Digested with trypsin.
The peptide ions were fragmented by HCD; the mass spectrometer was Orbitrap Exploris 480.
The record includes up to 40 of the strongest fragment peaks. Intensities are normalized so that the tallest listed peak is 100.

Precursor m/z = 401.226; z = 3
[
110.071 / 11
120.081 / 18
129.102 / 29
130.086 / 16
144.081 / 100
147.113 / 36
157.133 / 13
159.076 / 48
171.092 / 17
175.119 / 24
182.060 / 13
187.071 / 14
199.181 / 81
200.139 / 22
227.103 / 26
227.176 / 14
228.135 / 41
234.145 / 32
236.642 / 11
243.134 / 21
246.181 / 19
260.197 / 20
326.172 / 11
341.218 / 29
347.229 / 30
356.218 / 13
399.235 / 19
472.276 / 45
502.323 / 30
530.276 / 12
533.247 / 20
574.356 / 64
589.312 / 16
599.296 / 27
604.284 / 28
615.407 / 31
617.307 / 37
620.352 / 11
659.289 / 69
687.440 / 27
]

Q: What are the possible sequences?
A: {"RIEMSIPEVK": "firm, 99%"}

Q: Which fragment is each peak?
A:
ion	m/z
y1	147.113
y2	246.181
y4	472.276
y4++	236.642
b3	399.235
b4	530.276
b5	617.307
y1-H2O	129.102
y1-NH3	130.086
b5-H2O	599.296
a5	589.312